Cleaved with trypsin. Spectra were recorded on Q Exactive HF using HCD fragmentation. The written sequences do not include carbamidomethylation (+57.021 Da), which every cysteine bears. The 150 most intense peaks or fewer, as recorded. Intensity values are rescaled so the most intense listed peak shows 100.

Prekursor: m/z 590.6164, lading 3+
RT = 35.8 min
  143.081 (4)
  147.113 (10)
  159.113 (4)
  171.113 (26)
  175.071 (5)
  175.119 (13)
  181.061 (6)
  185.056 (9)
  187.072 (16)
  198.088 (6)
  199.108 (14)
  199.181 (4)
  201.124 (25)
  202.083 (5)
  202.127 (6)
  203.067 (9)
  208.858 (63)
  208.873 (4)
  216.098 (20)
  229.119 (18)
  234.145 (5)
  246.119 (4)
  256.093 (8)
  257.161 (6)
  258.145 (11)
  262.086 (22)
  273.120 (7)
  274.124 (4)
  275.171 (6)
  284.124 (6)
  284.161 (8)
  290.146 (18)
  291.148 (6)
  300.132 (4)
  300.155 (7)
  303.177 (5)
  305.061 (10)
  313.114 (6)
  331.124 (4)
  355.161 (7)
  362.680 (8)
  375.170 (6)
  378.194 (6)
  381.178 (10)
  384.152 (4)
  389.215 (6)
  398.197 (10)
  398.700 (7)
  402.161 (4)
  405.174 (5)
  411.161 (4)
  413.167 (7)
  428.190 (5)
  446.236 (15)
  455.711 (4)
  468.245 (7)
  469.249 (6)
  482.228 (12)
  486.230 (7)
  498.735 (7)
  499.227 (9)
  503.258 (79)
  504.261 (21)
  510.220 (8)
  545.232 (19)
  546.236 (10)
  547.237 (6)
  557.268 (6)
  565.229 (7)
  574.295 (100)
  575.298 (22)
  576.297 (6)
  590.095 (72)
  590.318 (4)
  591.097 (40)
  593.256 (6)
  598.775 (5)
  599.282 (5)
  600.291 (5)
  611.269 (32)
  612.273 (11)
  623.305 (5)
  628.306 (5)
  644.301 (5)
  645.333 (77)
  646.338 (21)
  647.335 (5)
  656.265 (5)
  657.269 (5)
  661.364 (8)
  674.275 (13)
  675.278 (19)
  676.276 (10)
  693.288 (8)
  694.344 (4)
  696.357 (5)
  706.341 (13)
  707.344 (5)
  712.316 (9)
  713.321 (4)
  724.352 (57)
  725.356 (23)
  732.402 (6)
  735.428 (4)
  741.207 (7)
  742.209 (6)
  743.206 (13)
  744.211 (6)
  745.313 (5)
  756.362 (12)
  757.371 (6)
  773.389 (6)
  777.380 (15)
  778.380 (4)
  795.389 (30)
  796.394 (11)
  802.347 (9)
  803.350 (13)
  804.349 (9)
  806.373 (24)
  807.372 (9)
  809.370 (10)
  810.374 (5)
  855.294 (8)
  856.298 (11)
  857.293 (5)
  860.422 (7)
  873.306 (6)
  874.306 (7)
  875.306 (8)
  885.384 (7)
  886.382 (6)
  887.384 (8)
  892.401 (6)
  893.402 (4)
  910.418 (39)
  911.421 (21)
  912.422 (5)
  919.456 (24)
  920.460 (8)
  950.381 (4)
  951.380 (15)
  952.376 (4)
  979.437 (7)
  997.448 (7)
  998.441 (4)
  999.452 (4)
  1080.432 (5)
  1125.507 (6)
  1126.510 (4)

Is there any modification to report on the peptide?
No, nothing to report.

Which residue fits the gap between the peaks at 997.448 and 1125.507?
Gap of 128.059 observed, consistent with residue mass 128.059 for glutamine (Q).

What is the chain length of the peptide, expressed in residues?
Peptide length = 18 residues.

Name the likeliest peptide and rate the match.
TPPGEELADSQAAGGNQK
Confidence in the match: secure, 98%

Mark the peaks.
143.08 int AA
147.11 y1
171.11 a2
175.07 int DS-CO
185.06 int DS-H2O
187.07 int GE
198.09 int SQ-H2O
199.11 b2
203.07 int DS
216.10 int SQ
257.16 y2-H2O
258.15 y2-NH3
275.17 y2
284.12 int PGE
300.13 int GNQ
300.16 int LAD
313.11 int DSQ-H2O
331.12 int DSQ
381.18 int PPGE
389.22 y3
402.16 int ADSQ
413.17 int PGEE
446.24 y4
482.23 b5
486.23 y5-NH3
503.26 y5
504.26 y5 isotope
510.22 int PPGEE
557.27 y6-NH3
574.30 y6
575.30 y6 isotope
576.30 y6 2nd isotope
593.26 b6-H2O
611.27 b6
612.27 b6 isotope
623.31 int PPGEEL
628.31 y7-NH3
645.33 y7
646.34 y7 isotope
647.34 y7 2nd isotope
696.36 a7
706.34 b7-H2O
707.34 b7-H2O isotope
724.35 b7
725.36 b7 isotope
756.36 y8-NH3
757.37 y8-NH3 isotope
773.39 y8
777.38 b8-H2O
778.38 b8-H2O isotope
795.39 b8
796.39 b8 isotope
860.42 y9
892.40 b9-H2O
893.40 b9-H2O isotope
910.42 b9
911.42 b9 isotope
912.42 b9 2nd isotope
979.44 b10-H2O
997.45 b10
1125.51 b11
1126.51 b11 isotope
Likely co-fragmented peptide: TCILQCEEK, charge 2, m/z 590.77; its peaks: b2 262.09, b3 375.17, y4 565.23, y5 693.29, y6 806.37, y7 919.46